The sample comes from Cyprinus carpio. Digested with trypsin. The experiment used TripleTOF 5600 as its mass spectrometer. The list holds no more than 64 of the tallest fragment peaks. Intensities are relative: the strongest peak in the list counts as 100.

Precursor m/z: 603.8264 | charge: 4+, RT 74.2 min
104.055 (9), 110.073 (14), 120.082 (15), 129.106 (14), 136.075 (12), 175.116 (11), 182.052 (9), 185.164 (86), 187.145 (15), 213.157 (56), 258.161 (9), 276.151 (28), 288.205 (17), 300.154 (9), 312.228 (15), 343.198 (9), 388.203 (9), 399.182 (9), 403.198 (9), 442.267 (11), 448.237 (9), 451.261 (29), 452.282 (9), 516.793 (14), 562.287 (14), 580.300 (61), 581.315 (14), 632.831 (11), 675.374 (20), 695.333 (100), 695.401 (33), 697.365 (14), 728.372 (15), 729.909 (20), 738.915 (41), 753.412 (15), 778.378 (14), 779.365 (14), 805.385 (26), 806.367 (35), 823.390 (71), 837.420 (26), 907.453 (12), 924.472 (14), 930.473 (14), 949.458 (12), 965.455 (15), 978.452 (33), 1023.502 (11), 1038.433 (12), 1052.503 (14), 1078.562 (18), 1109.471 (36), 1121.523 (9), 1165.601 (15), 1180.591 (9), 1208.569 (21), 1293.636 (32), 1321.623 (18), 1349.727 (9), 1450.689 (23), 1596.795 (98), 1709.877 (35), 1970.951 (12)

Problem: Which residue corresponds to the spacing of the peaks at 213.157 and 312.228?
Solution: Observed difference: 99.071. Matching residue: valine (V). Residue mass: 99.068.

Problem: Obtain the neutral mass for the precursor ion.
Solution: Applying (m/z − 1.00728) × 4 yields 2411.276 Da.

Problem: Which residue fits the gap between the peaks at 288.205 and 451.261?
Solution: Peak-to-peak difference 163.056; matches tyrosine (Y), residue mass 163.063.

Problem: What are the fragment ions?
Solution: 175.116 = y1 | 288.205 = y2 | 451.261 = y3 | 580.300 = y4 | 695.333 = y5 | 823.390 = y6 | 1023.502 = y8 | 930.473 = y15++ | 213.157 = b2 | 312.228 = b3 | 695.401 = b12++ | 738.915 = b13++ | 805.385 = y6-H2O | 806.367 = y6-NH3 | 403.198 = y6-H2O++ | 1121.523 = y9-NH3 | 1970.951 = y16-NH3 | 729.909 = b13-H2O++ | 185.164 = a2 | 343.198 = internal-LQT | 442.267 = internal-VLQT | 110.073 = Imm-H | 136.075 = Imm-Y

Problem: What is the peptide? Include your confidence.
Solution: LVVLQTVHRDLDSIQDEYLR
Confidence: 99%

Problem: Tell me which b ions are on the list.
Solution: b2, b3, b12 and b13.

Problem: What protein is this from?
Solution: Desmoplakin a (dspa, A0A8C1SCN8), residues 728 to 747 (other genes whose proteins hold it: 1).

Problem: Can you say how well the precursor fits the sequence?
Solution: Against the calculated m/z of 603.8275, the error is -1.8 ppm.

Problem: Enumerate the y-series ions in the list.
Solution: y1, y2, y3, y4, y5, y6, y8 and y15.